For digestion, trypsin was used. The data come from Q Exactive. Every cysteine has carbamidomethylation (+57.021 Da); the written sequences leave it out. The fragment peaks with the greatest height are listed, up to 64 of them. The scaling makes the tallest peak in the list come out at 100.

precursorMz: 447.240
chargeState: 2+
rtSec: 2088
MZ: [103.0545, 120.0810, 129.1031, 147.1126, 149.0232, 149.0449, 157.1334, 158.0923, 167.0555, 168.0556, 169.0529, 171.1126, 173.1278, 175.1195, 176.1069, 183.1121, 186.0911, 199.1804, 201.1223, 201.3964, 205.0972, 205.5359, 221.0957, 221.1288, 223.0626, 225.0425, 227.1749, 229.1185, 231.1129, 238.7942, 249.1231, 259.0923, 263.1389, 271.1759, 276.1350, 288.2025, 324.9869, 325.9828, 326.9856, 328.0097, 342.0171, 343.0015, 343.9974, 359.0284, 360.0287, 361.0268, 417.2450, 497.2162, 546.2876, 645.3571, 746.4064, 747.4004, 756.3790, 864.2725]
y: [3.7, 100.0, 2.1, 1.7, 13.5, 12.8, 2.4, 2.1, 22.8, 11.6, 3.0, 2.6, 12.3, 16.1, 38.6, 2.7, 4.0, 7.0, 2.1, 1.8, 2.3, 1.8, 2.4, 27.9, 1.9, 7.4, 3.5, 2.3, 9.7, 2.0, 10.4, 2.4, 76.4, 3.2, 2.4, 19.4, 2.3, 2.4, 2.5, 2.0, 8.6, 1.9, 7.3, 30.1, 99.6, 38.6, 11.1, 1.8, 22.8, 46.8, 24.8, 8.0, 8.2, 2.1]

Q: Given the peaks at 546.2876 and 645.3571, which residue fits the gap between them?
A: Here the gap is 99.0695, a match for valine (V) with its residue mass of 99.0684.

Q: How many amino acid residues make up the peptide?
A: 7 residues.

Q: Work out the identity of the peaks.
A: [(120.08, "imm(F)"), (158.09, "y1-NH3"), (175.12, "y1"), (221.13, "a2"), (231.11, "b2-H2O"), (249.12, "b2"), (271.18, "y2-NH3"), (288.20, "y2"), (417.25, "y3"), (546.29, "y4"), (645.36, "y5"), (746.41, "y6")]

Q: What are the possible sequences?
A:
* FTVEELR (firm)

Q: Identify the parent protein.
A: OSJNBa0020P07.3 protein (Os04g0118400, Q0JFB6), residues 4 to 10; it is shared, with other genes numbering 3.

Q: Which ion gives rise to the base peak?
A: What appears at m/z 120.0810 is imm(F), namely the immonium ion of phenylalanine.